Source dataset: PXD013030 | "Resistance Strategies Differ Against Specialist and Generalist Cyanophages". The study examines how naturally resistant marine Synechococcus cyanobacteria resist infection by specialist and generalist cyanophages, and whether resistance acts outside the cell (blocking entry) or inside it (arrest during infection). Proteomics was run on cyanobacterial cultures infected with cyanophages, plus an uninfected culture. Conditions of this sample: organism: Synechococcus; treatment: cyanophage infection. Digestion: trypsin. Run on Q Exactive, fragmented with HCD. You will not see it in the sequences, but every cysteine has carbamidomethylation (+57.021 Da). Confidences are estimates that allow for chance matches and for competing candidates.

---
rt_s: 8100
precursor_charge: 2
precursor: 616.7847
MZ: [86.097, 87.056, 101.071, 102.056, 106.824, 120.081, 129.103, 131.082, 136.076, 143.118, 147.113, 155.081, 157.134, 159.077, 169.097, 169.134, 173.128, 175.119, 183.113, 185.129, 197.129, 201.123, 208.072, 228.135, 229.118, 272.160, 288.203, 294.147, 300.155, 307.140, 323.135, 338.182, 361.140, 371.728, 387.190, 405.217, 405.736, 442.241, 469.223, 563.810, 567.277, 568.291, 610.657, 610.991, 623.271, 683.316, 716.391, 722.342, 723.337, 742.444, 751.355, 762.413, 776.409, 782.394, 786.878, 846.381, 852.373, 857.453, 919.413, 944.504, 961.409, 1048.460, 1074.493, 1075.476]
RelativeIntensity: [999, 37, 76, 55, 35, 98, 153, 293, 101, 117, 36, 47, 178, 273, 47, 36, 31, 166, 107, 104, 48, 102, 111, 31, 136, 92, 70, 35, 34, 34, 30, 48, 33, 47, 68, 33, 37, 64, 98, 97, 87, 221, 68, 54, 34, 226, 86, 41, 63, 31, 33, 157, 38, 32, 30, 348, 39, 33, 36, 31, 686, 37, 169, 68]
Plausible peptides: {"SAIDYDVMYR": "very high, 99%"}
PTMs: none; Mass error: +0.4 ppm; Explained intensity: 63%; Cleavages seen: 8 of 9; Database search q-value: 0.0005; Measured neutral mass: 1231.555 Da
Marked peaks:
175.119  y1
338.182  y2
469.223  y3
568.291  y4
683.316  y5
846.381  y6
961.409  y7
1074.493  y8
159.077  b2
272.160  b3
387.190  b4
131.082  a2
157.134  internal AI-CO
185.129  internal AI
201.123  internal ID-CO
229.118  internal ID
300.155  internal AID
86.097  immonium L/I
136.076  immonium Y